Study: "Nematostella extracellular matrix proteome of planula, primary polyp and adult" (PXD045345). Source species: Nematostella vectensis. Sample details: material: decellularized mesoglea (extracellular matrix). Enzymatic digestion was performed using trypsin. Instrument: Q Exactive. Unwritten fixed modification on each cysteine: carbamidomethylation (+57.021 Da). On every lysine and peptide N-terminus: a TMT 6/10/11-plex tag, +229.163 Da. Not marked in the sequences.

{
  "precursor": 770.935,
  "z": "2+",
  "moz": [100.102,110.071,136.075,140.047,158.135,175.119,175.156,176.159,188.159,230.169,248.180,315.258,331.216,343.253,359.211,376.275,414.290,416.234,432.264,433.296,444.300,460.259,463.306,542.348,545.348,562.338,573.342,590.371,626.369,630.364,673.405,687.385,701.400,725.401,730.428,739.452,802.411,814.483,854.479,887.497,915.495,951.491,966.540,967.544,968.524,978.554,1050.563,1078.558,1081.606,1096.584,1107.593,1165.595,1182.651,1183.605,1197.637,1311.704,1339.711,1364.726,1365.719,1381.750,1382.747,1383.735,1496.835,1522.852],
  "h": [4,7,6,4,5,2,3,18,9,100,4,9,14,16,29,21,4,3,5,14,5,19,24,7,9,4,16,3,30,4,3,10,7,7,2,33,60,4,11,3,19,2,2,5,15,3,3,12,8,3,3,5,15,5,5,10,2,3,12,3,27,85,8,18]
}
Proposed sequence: ETLNDIYSK
Estimated confidence: 0.99
Other candidates: none in contention
Formula: C63[13C]8H115N13[15N]2O22
Matched intensity: 58%
Backbone bonds with an ion: 8 of 8
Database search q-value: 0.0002
Source protein: Trafficking protein particle complex subunit (NEMVEDRAFT_v1g237292, A7SIV9)
Neutral mass: 1539.855 Da
Ions assigned: Imm-Y = 136.075; cleaved tag = 230.169; a1 = 331.216; b1 = 359.211; y1 = 376.275; a2 = 432.264; b2 = 460.259; y2 = 463.306; a3 = 545.348; b3 = 573.342; y3 = 626.369; b4 = 687.385; y4 = 739.452; b5 = 802.411; y5 = 854.479; a6 = 887.497; b6 = 915.495; y6-NH3 = 951.491; y6 = 968.524; a7 = 1050.563; b7 = 1078.558; y7 = 1081.606; b8 = 1165.595; y8 = 1182.651